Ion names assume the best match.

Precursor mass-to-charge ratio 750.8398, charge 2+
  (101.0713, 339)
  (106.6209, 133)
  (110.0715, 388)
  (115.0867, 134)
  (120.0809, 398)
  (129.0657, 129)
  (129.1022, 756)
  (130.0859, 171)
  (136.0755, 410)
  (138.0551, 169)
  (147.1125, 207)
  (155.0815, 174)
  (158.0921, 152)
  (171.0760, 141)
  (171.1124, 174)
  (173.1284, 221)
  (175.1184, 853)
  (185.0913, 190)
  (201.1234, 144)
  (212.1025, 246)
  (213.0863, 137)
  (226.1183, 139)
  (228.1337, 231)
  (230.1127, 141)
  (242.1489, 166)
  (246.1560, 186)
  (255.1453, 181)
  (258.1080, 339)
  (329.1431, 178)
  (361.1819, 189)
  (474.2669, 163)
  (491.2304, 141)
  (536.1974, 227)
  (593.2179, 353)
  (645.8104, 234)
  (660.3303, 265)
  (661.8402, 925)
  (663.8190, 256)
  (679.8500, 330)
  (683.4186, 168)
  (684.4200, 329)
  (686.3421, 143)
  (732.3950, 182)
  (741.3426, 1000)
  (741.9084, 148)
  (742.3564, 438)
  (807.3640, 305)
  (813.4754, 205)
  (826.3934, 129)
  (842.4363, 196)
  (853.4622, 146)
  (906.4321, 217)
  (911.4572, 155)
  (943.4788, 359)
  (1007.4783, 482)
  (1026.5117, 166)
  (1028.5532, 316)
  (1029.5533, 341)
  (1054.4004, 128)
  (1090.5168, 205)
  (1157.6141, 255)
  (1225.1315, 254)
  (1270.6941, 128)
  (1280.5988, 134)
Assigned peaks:
y1 +R	175.1184
y3 +GE	361.1819
y4 +L	474.2669
y6 +AD	660.3303
y7 +M(+15.99)	807.3640
y8 +V	906.4321
y9 +T	1007.4783
y1-NH3	158.0921
y8-CH4SO	842.4363
y9-CH4SO	943.4788
y10-CH4SO	1090.5168
b3-H2O	258.1080
b4-H2O	329.1431
Best candidate: SSTAM(+15.99)TVM(+15.99)ADLGER, confident
Error: +3.6 ppm
Intensity explained: 23%
Backbone bonds with an ion: 7 of 13
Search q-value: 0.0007
From protein: 1-acyl-sn-glycerol-3-phosphate acyltransferase beta (AGPAT2, O15120)
Observed mass: 1499.665 Da
Order taken from the database: S1-M5, A9-D10, G12-E13

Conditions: Material from Homo sapiens was analysed. Sample conditions: material: lung tissue, laser capture microdissected; clinical group: non-fibrotic control. Digest: trypsin. MS/MS on Q Exactive HF, fragmentation by HCD.